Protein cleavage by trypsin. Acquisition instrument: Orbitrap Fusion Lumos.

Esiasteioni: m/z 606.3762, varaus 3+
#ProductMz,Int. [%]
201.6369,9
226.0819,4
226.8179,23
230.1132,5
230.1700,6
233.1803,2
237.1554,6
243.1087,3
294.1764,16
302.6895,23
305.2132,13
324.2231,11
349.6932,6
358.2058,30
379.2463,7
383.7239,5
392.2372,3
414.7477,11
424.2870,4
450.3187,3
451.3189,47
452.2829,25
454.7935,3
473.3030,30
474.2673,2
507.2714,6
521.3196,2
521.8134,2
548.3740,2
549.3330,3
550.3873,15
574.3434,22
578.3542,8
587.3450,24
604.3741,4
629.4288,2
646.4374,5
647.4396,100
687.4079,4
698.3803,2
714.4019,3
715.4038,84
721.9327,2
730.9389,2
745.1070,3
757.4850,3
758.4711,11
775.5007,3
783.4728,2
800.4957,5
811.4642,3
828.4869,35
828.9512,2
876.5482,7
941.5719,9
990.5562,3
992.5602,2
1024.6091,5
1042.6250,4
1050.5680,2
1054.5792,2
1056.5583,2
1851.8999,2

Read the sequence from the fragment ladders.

At charge 3+, a precursor m/z of 606.3762 gives a neutral mass of 1816.107 Da.

Take water plus a proton (19.018) as the start and read the y series from the C-terminus:
y1 451.3189: +432.3011 = K(+304.21)
y2 550.3873: +99.0684 = V
y3 647.4396: +97.0523 = P
y4 775.5007: +128.0611 = Q
y5 876.5482: +101.0475 = T
Interval from the last y ion to the full peptide (MH+): 940.57 = unidentified residues

Reading the b ions from the N-terminus, with a proton (1.007) as the start:
b2 473.3030: +472.2957 = a gap consistent with A + P, after taking off the terminal +304.21
b3 587.3450: +114.0420 = N
b4 715.4038: +128.0588 = Q
b5 828.4869: +113.0831 = L/I
b6 941.5719: +113.0850 = L/I
b7 1042.6250: +101.0531 = T

Together the steps give (472.2957 Da)NQLLTQPVK[TMTpro], with each open stretch written as its mass. L stands for leucine or isoleucine, which have the same mass.

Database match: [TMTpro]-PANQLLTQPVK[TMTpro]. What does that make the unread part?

472.2957 = [TMTpro]-PA (calculated 472.297)
Peptide mass: 1816.107 Da (calculated).

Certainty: 99%
Peaks accounted for: 230.1132 internal-TQ, 243.1087 internal-NQ, 305.2132 intact tag, 324.2231 y3^2+, 451.3189 y1, 473.3030 b2, 550.3873 y2, 587.3450 b3, 629.4288 y3-H2O, 647.4396 y3, 687.4079 a4, 698.3803 b4-NH3, 715.4038 b4, 757.4850 y4-H2O, 758.4711 y4-NH3, 775.5007 y4, 800.4957 a5, 811.4642 b5-NH3, 828.4869 b5, 876.5482 y5, 941.5719 b6, 1024.6091 b7-H2O, 1042.6250 b7